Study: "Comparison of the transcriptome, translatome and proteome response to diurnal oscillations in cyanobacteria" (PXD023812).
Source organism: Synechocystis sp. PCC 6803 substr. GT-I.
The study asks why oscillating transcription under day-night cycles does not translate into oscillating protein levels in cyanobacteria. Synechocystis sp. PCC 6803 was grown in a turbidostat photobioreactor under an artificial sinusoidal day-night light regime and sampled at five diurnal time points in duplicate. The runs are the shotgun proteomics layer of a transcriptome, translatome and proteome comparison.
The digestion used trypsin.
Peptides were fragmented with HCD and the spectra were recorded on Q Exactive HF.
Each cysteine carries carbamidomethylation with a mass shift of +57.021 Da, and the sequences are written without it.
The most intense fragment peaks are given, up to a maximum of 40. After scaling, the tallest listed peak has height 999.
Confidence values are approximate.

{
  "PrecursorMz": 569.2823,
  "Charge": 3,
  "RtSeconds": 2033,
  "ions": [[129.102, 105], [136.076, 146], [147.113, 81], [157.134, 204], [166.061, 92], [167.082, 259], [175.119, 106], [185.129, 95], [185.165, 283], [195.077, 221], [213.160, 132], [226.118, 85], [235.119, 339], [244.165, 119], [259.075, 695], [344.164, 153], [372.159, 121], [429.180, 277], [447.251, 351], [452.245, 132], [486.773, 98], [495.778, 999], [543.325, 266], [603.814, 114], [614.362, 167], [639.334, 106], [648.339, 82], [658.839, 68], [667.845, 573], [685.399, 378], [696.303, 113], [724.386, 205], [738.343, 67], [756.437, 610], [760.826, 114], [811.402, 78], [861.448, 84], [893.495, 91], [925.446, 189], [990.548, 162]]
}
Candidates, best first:
#1 (-17.03)-QM(+15.99)IGATDPHAAAPGTIR, probability 99%
Modified residues: cyclisation to pyroglutamate on the N-terminus and oxidation on M2
Elemental formula: C72H116N22O24S
Theoretical neutral mass: 1704.8254 Da
Share of listed intensity explained: 72%
From protein: Nucleoside diphosphate kinase (ndk, P74494)
Residues: 86-102
Neutral mass: 1704.825 Da
Order taken from the database: Q1-M2, T6-D7, P13-I16
Fragment assignments: 495.778 = y10++, 259.075 = b2, 756.437 = y8, 667.845 = y14++, 685.399 = y7, 447.251 = y9++, 235.119 = internal-PH, 429.180 = b4, 543.325 = y5, 195.077 = b2-CH4SO, 724.386 = y15++, 614.362 = y6, 990.548 = y10, 344.164 = a3, 372.159 = b3, 603.814 = y12++, 175.119 = y1, 639.334 = y13++, 486.773 = y10-H2O++, 893.495 = y9, 226.118 = internal-APG, 658.839 = y14-H2O++